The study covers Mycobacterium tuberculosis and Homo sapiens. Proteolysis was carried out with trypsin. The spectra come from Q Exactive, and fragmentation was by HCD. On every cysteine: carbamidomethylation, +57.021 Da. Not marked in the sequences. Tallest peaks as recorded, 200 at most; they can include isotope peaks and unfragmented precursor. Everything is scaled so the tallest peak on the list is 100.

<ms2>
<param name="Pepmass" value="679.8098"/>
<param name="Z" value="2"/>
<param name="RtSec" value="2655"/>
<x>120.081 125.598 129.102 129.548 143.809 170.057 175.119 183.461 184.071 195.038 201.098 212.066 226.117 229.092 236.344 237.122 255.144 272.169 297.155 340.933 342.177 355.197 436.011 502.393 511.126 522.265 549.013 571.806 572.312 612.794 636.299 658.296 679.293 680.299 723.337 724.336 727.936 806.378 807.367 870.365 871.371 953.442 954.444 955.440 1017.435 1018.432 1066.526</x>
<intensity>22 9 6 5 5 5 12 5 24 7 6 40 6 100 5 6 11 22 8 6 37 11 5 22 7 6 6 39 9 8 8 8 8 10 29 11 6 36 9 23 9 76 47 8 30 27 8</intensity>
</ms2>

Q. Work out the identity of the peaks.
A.
- y(1) +R, 175.119
- y(2) +P, 272.169
- y(4) +SY, 522.265
- y(5) +N, 636.299
- y(6) +S, 723.337
- y(7) +M[Oxidation], 870.365
- y(8) +F, 1017.435
- b(2) +NN, 229.092
- b(3) +I, 342.177
- y(2)-NH3, 255.144
- y(7)-CH4SO, 806.378
- y(8)-CH4SO, 953.442
- y(9)-CH4SO, 1066.526
- b(2)-NH3, 212.066
- a(2), 201.098
- immonium F, 120.081
- y(6) M+1, 724.336
- y(7) M+1, 871.371
- y(8)-CH4SO M+1, 954.444
- y(8)-CH4SO M+2, 955.440
- y(8) M+1, 1018.432

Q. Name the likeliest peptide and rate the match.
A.
  NNIFM[Oxidation]SNSYPR, almost certain, 99%

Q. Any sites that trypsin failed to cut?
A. Zero.

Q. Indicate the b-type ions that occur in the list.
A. b2 and b3.

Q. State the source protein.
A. Myeloperoxidase (MPO, P05164, Homo sapiens), residues 715 to 725.